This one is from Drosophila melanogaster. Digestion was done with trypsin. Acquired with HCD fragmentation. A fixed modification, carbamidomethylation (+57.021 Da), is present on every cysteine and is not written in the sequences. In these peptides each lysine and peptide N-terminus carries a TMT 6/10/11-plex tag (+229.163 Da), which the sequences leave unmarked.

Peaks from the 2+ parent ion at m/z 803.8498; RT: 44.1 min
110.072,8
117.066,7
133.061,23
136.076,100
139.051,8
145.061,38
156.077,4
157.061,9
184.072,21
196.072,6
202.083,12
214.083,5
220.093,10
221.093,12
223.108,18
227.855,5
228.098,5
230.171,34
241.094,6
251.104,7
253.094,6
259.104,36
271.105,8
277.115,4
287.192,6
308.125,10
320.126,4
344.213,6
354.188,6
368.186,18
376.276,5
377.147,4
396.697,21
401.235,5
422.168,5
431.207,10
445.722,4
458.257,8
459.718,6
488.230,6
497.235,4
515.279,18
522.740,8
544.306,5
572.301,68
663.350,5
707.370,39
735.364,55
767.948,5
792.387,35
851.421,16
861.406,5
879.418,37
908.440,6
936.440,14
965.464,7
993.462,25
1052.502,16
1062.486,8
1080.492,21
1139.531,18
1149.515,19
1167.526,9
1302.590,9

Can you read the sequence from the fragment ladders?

Given a precursor m/z of 803.8498 and a charge of 2+, the neutral mass equals 1605.685 Da.

With water plus a proton (19.018) as the starting point, the y ladder from the C-terminus reads:
y(n) 133.061: +114.043 = perhaps N, or G + G
y(n) 220.093: +87.032 = S
y(n) 277.115: +57.022 = G
Gap between the last y ion and the whole peptide (MH+): 1329.58 = a gap, not read here

b-ion series, N-terminus onward, starting at 1.007 (a proton):
b1 287.192: +286.185 = G with the terminal +229.16
b2 344.213: +57.021 = G
b3 401.235: +57.022 = G
b4 458.257: +57.022 = G
b5 515.279: +57.022 = G
b6 572.301: +57.022 = G
b7 735.364: +163.063 = Y
b8 792.387: +57.023 = G
b9 879.418: +87.031 = S
b10 936.440: +57.022 = G
b11 993.462: +57.022 = G
b12 1080.492: +87.030 = S
b13 1167.526: +87.034 = S

Joining the ladders at b 1167.526 and y 277.115: 163.06 = Y

Putting the steps together: GGGGGGYGSGGSSYGS[gap 114.043]. This is not a full sequence.

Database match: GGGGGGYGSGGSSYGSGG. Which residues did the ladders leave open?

Gap 114.043 -> GG (114.043)
Peptide mass: 1605.686 Da (calculated).

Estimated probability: 99%
Annotation:
mz,ion
117.07,int(GS-28)
133.06,y2
136.08,immonium Y
145.06,int(GS)
202.08,y3-18
220.09,y3
221.09,int(GY)
223.11,int(SY-28)
230.17,intact tag
251.10,int(SY)
259.10,y4-18
277.12,y4
287.19,b1
308.13,int(YGS)
344.21,b2
401.24,b3
422.17,y5-18
458.26,b4
515.28,b5
544.31,a6
572.30,b6
707.37,a7
735.36,b7
792.39,b8
851.42,a9
861.41,b9-18
879.42,b9
908.44,a10
936.44,b10
965.46,a11
993.46,b11
1052.50,a12
1062.49,b12-18
1080.49,b12
1139.53,a13
1149.52,b13-18
1167.53,b13